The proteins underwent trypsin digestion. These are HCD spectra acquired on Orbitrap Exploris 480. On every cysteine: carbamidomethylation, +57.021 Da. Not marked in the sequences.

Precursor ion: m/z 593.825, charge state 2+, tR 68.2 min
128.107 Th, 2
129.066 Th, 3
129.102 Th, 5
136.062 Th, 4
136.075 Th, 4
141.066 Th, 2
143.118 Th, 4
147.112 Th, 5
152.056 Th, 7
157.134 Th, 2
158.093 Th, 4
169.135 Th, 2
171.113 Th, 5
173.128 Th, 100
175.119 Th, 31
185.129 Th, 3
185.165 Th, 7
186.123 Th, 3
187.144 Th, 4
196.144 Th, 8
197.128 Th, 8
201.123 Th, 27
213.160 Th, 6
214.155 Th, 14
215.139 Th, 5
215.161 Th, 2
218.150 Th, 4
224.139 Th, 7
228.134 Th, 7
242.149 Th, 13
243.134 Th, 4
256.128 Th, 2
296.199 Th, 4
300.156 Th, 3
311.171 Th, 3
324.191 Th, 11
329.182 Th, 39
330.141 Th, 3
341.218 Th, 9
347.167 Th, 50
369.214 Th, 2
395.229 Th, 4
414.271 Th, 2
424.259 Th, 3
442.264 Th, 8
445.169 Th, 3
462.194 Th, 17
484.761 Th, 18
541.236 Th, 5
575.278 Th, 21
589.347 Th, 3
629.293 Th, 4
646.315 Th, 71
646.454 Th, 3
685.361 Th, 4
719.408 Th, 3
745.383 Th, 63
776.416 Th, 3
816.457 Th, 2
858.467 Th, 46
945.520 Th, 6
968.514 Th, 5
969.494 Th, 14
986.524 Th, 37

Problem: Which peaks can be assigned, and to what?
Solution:
143.118,int. VA-CO
157.134,int. AL-CO
158.093,y1-NH3
171.113,int. VA
173.128,a2
175.119,y1
185.129,int. AL
185.165,int. LV-CO
201.123,b2
213.160,int. LV
214.155,int. QL-CO
228.134,int. VQ
242.149,int. QL
300.156,int. ALD
311.171,b3-H2O
329.182,b3
330.141,y3-NH3
341.218,int. VQL
347.167,y3
414.271,a4
424.259,b4-H2O
442.264,b4
445.169,y4-NH3
462.194,y4
484.761,y9-H2O(2+)
575.278,y5
629.293,y6-NH3
646.315,y6
745.383,y7
858.467,y8
968.514,y9-H2O
969.494,y9-NH3
986.524,y9

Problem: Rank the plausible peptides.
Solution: TVQLVALDGDR (99%)

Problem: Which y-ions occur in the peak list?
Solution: y1, y3, y4, y5, y6, y7, y8 and y9.

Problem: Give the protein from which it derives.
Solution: Urease subunit beta (ureB, Q1LPT0), residues 78 to 88.